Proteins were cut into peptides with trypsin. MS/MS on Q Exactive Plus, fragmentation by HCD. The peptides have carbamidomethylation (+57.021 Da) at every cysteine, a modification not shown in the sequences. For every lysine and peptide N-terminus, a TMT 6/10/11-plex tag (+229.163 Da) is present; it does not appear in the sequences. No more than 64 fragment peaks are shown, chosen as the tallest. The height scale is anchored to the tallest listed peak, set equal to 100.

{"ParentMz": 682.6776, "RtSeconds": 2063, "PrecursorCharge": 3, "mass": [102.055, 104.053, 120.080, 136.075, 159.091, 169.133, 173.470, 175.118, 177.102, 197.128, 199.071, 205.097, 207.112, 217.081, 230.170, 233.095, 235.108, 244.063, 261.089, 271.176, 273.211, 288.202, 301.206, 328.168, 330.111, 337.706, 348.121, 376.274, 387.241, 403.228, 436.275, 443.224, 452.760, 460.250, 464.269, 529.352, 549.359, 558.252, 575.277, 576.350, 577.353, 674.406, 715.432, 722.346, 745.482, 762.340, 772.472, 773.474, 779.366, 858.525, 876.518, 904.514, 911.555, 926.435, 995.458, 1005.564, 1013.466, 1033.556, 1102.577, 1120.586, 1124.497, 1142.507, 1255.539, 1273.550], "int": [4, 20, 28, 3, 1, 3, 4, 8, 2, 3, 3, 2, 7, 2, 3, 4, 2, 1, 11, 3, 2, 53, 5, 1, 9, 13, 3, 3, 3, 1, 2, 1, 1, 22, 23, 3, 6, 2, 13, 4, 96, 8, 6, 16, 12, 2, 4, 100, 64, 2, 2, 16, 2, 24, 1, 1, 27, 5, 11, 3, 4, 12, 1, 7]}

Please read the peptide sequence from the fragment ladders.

The precursor has m/z 682.6776 and charge 3+, which gives a neutral mass of 2045.011 Da.

y ions, from the C-terminus, starting at water plus a proton (19.018):
y1 175.118: +156.100 = R
y2 288.202: +113.084 = L/I
y3 403.228: +115.026 = D
y4 460.250: +57.022 = G
y5 575.277: +115.027 = possibly D
y6 722.346: +147.069 = F
y7 779.366: +57.020 = G
y8 926.435: +147.069 = F
y9 1013.466: +87.031 = S
y10 1142.507: +129.041 = E
y11 1273.550: +131.043 = M
How far from the last y ion to MH+? 772.47 = a gap that this step does not resolve

b series | from N-terminus | start H+ (1.007):
b1 301.206: +300.199 = A with the terminal +229.16
b2 464.269: +163.063 = Y
b3 577.353: +113.084 = L/I
b4 674.406: +97.053 = P
b5 773.474: +99.068 = V
b6 904.514: +131.040 = M
b7 1033.556: +129.042 = E
b8 1120.586: +87.030 = S

Partial sequence: AYLPVMESFGF[115.027 Da]GDLR. Leu and Ile weigh the same, so both are written L.

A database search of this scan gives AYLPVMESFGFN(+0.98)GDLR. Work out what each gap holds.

- N(+0.98): calculated 115.027, observed 115.027
Whole peptide: calculated 2045.013 Da, measured 2045.011.

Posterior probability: 99%
What each peak is:
m/z 102.055: immonium E
m/z 104.053: immonium M
m/z 120.080: immonium F
m/z 136.075: immonium Y
m/z 169.133: int PV-CO
m/z 175.118: y1
m/z 177.102: int FG-CO
m/z 197.128: int PV
m/z 199.071: int ES-H2O
m/z 205.097: int FG
m/z 207.112: int SF-CO
m/z 217.081: int ES
m/z 230.170: intact tag
m/z 233.095: int ME-CO
m/z 235.108: int SF
m/z 261.089: int ME
m/z 271.176: y2-NH3
m/z 273.211: a1
m/z 288.202: y2
m/z 301.206: b1
m/z 328.168: int PVM
m/z 330.111: int MES-H2O
m/z 348.121: int MES
m/z 403.228: y3
m/z 436.275: a2
m/z 443.224: y4-NH3
m/z 460.250: y4
m/z 464.269: b2
m/z 549.359: a3
m/z 558.252: y5-NH3
m/z 575.277: y5
m/z 577.353: b3
m/z 674.406: b4
m/z 722.346: y6
m/z 745.482: a5
m/z 762.340: y7-NH3
m/z 773.474: b5
m/z 779.366: y7
m/z 876.518: a6
m/z 904.514: b6
m/z 926.435: y8
m/z 995.458: y9-H2O
m/z 1005.564: a7
m/z 1013.466: y9
m/z 1033.556: b7
m/z 1102.577: b8-H2O
m/z 1120.586: b8
m/z 1124.497: y10-H2O
m/z 1142.507: y10
m/z 1255.539: y11-H2O
m/z 1273.550: y11